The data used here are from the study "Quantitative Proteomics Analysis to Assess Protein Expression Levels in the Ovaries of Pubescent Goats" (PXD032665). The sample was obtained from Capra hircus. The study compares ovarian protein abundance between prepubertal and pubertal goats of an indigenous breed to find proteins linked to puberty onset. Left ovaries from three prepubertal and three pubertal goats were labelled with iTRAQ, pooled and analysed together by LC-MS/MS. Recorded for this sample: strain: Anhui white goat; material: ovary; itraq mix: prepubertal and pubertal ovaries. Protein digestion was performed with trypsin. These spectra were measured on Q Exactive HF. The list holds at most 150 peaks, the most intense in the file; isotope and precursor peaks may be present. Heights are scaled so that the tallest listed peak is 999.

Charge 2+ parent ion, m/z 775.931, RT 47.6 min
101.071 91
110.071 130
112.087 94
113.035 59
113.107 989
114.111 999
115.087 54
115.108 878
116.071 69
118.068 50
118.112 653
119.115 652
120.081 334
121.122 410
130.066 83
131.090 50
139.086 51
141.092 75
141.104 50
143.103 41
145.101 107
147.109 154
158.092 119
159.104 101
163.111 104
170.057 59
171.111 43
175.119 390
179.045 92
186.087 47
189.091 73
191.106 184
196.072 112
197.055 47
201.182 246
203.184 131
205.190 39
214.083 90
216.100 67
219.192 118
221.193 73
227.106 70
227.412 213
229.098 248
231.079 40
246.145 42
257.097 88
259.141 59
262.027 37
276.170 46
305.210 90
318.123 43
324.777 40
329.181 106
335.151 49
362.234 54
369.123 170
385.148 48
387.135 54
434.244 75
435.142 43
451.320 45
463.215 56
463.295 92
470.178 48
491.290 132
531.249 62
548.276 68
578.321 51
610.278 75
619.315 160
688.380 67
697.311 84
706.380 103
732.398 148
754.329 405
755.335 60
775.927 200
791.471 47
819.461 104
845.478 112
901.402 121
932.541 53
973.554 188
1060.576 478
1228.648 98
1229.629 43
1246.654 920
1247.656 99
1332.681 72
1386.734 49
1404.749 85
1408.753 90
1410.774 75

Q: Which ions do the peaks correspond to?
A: 175.119 y1; 276.170 y2; 434.244 y4; 548.276 y5; 619.315 y6; 732.398 y7; 845.478 y8; 973.554 y9; 1060.576 y10; 491.290 b1; 578.321 b2; 706.380 b3; 819.461 b4; 932.541 b5; 158.092 y1-17; 259.141 y2-17; 531.249 y5-17; 688.380 b3-18; 463.295 a1; 791.471 a4; 775.927 p^2; 329.181 internal SQL; 101.071 immonium Q; 112.087 immonium R-17; 305.210 intact tag; 113.107 reporter ion; 114.111 reporter ion; 115.108 reporter ion; 118.112 reporter ion; 119.115 reporter ion; 121.122 reporter ion

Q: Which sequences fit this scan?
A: [iTRAQ8plex]-WSQLLANSATR (prob. 99%)

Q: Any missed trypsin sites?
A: None were missed.

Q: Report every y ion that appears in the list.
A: y1, y2, y4, y5, y6, y7, y8, y9 and y10.

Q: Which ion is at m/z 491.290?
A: The signal at m/z 491.290 corresponds to b1, namely the first residue (W), charge 1+.

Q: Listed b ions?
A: b1, b2, b3, b4 and b5.